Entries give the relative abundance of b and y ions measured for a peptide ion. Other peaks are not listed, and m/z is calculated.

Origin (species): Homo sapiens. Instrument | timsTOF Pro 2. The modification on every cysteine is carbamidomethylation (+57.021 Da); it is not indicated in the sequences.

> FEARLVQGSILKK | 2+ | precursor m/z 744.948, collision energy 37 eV
* (275.208,84.5) "y2"
* (348.155,100.0) "b3"
* (388.292,49.3) "y3"
* (501.376,47.9) "y4"
* (504.257,78.9) "b4"
* (617.341,58.4) "b5"
* (645.429,69.7) "y6"
* (716.409,65.5) "b6"
* (773.488,61.3) "y7"
* (844.468,38.0) "b7"
* (901.489,47.2) "b8"
* (988.521,52.8) "b9"
* (1101.605,19.7) "b10"
* (1214.689,78.2) "b11"

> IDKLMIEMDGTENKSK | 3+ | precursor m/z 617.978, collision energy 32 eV
* (357.213,87.7) "b3"
* (439.714,86.5) "y8++"
* (470.297,56.2) "b4"
* (476.283,64.5) "y4"
* (505.235,58.1) "y9++"
* (545.270,61.3) "b9++"
* (601.338,46.5) "b5"
* (605.325,47.8) "y5"
* (626.298,59.4) "y11++"
* (688.825,41.3) "b12++"
* (691.818,85.2) "y12++"
* (706.373,95.5) "y6"
* (714.422,97.4) "b6"
* (748.360,100.0) "y13++"
* (763.394,58.7) "y7"
* (812.408,81.3) "y14++"
* (843.464,27.7) "b7"
* (853.410,56.8) "b15++"
* (869.921,78.1) "y15++"
* (878.421,50.3) "y8"
* (1009.462,67.1) "y9"
* (1089.532,38.1) "b9"
* (1138.505,33.5) "y10"
* (1251.589,25.8) "y11"
* (1490.687,21.9) "b13"

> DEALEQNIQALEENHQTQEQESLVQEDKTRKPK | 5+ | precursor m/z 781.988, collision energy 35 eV
* (245.077,46.7) "b2"
* (316.114,36.6) "b3"
* (372.261,49.8) "y3"
* (429.198,56.8) "b4"
* (558.241,47.4) "b5"
* (614.854,57.5) "y10++"
* (629.409,33.1) "y5"
* (686.299,38.7) "b6"
* (714.912,28.2) "y12++"
* (757.504,36.6) "y6"
* (779.433,43.6) "y13++"
* (800.342,100.0) "b7"
* (843.463,35.5) "y14++"
* (872.531,16.7) "y7"
* (907.984,39.0) "y15++"
* (913.426,18.1) "b8"
* (972.013,42.8) "y16++"
* (1041.485,17.8) "b9"
* (1046.483,29.6) "b18++"
* (1086.566,51.9) "y18++"
* (1112.522,51.9) "b10"
* (1155.096,30.3) "y19++"
* (1175.033,25.1) "b20++"

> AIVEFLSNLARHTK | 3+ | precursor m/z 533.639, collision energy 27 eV
* (248.160,11.6) "y2"
* (284.197,3.9) "b3"
* (385.219,8.0) "y3"
* (413.239,12.5) "b4"
* (463.762,28.6) "y8++"
* (520.304,13.9) "y9++"
* (541.320,3.3) "y4"
* (560.308,11.9) "b5"
* (593.838,55.1) "y10++"
* (612.358,4.6) "y5"
* (658.359,86.1) "y11++"
* (707.894,100.0) "y12++"
* (725.442,9.0) "y6"
* (764.436,10.6) "y13++"
* (839.485,14.6) "y7"
* (874.467,9.2) "b8"
* (926.517,10.4) "y8"
* (1039.601,6.7) "y9"
* (1186.669,1.0) "y10"
* (1315.712,4.5) "y11"

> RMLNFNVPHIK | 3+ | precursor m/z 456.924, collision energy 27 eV
* (260.197,100.0) "y2"
* (397.256,97.6) "y3"
* (401.233,50.0) "b3"
* (438.231,95.1) "b7++"
* (494.309,68.8) "y4"
* (515.276,100.0) "b4"
* (593.377,86.9) "y5"
* (662.344,50.0) "b5"
* (707.420,91.8) "y6"
* (776.387,63.1) "b6"
* (854.488,65.6) "y7"
* (875.456,29.5) "b7"

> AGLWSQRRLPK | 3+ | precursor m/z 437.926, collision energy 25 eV
* (399.259,24.1) "y6++"
* (428.229,15.4) "b4"
* (442.775,24.3) "y7++"
* (513.351,18.8) "y4"
* (535.815,42.3) "y8++"
* (592.357,27.1) "y9++"
* (620.867,100.0) "y10++"

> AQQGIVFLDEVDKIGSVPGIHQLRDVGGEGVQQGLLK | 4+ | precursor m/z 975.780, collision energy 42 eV
* (328.162,90.9) "b3"
* (498.267,90.9) "b5"
* (597.336,100.0) "b6"
* (807.430,89.4) "b15++"
* (857.488,44.7) "b8"
* (971.552,92.4) "y9"
* (972.515,82.6) "b9"
* (977.518,98.5) "b19++"
* (1051.079,90.9) "y20++"
* (1102.589,70.5) "b21++"
* (1172.640,20.5) "y23++"

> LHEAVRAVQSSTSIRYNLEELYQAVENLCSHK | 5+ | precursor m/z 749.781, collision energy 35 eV
* (251.150,36.2) "b2"
* (379.684,64.3) "y6++"
* (380.193,82.6) "b3"
* (438.756,66.2) "b8++"
* (444.206,57.5) "y7++"
* (493.740,51.7) "y8++"
* (529.258,50.2) "y9++"
* (531.234,42.5) "y4"
* (593.288,34.8) "y10++"
* (640.341,58.4) "b12++"
* (644.318,47.3) "y5"
* (758.361,49.3) "y6"
* (860.404,31.4) "y14++"
* (887.404,48.3) "y7"
* (986.472,29.0) "y8"
* (1004.564,15.0) "b9"
* (1013.545,67.6) "b18++"
* (1057.510,40.1) "y9"
* (1078.066,29.0) "b19++"
* (1142.588,43.0) "b20++"
* (1185.568,24.6) "y10"
* (1199.130,100.0) "b21++"
* (1280.661,31.9) "b22++"
* (1484.727,34.8) "y25++"

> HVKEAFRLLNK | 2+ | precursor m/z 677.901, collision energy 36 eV
* (261.156,97.8) "y2"
* (365.230,79.7) "b3"
* (565.309,21.0) "b5"
* (643.425,39.8) "y5"
* (712.378,46.4) "b6"
* (790.493,46.4) "y6"
* (861.531,44.9) "y7"
* (868.479,38.4) "b7"
* (981.563,33.3) "b8"
* (990.573,46.4) "y8"
* (1094.647,76.8) "b9"
* (1118.668,100.0) "y9"
* (1208.690,39.1) "b10"
* (1217.736,67.4) "y10"

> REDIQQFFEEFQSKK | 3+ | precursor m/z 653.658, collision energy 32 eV
* (275.208,10.2) "y2"
* (286.151,4.0) "b2"
* (319.187,15.9) "y5++"
* (321.664,14.5) "b5++"
* (362.240,8.2) "y3"
* (383.708,8.8) "y6++"
* (385.693,24.6) "b6++"
* (401.178,14.7) "b3"
* (448.230,9.2) "y7++"
* (459.227,14.0) "b7++"
* (490.298,13.8) "y4"
* (514.262,100.0) "b4"
* (521.764,16.1) "y8++"
* (532.762,16.5) "b8++"
* (595.298,7.4) "y9++"
* (597.283,7.5) "b9++"
* (637.367,9.0) "y5"
* (642.321,16.8) "b5"
* (659.327,10.8) "y10++"
* (723.357,9.5) "y11++"
* (735.338,8.7) "b11++"
* (766.409,42.9) "y6"
* (770.379,21.1) "b6"
* (779.899,6.7) "y12++"
* (837.412,6.0) "y13++"
* (895.452,1.0) "y7"
* (901.933,7.3) "y14++"
* (917.448,25.6) "b7"
* (1042.520,23.8) "y8"
* (1064.516,8.5) "b8"
* (1189.589,18.6) "y9"
* (1193.559,8.3) "b9"
* (1317.647,6.0) "y10"
* (1322.601,10.3) "b10"
* (1469.670,9.2) "b11"

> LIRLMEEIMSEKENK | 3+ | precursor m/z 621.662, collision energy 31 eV
* (261.156,10.7) "y2"
* (367.688,14.7) "y6++"
* (378.725,12.6) "b6++"
* (383.277,11.3) "b3"
* (390.198,5.6) "y3"
* (433.208,14.9) "y7++"
* (443.247,41.7) "b7++"
* (489.750,36.2) "y8++"
* (496.361,7.3) "b4"
* (499.789,16.8) "b8++"
* (518.293,25.3) "y4"
* (554.271,11.0) "y9++"
* (608.825,15.8) "b10++"
* (618.792,10.1) "y10++"
* (627.401,23.4) "b5"
* (647.336,17.4) "y5"
* (684.313,8.4) "y11++"
* (734.368,100.0) "y6"
* (737.394,12.2) "b12++"
* (740.855,16.5) "y12++"
* (756.444,43.5) "b6"
* (801.915,10.9) "b13++"
* (818.905,13.9) "y13++"
* (858.937,8.3) "b14++"
* (865.408,61.7) "y7"
* (875.447,12.7) "y14++"
* (885.486,69.0) "b7"
* (978.492,13.0) "y8"
* (998.570,33.8) "b8"
* (1107.535,5.6) "y9"
* (1129.611,11.7) "b9"
* (1216.643,8.0) "b10"
* (1236.578,5.6) "y10"
* (1345.685,7.8) "b11"

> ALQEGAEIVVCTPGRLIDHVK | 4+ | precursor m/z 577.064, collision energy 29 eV
* (383.240,45.0) "y3"
* (517.809,80.0) "y9++"
* (568.333,47.5) "y10++"
* (570.288,54.2) "b6"
* (611.351,36.7) "y5"
* (648.348,100.0) "y11++"
* (697.882,69.2) "y12++"
* (699.331,30.4) "b7"
* (724.435,47.1) "y6"
* (747.417,83.3) "y13++"
* (803.958,26.2) "y14++"
* (812.415,13.7) "b8"
* (880.536,32.1) "y7"
* (932.509,17.5) "y17++"
* (997.030,42.1) "y18++"
* (1135.658,35.0) "y10"
* (1493.826,25.0) "y13"

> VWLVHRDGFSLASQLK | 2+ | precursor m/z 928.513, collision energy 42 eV
* (286.155,63.6) "b2"
* (388.255,100.0) "y3"
* (399.239,70.4) "b3"
* (475.287,78.8) "y4"
* (635.366,83.1) "b5"
* (659.409,56.8) "y6"
* (906.494,50.0) "b7"
* (950.531,59.3) "y9"
* (1221.659,42.4) "y11"
* (1381.738,57.6) "b12"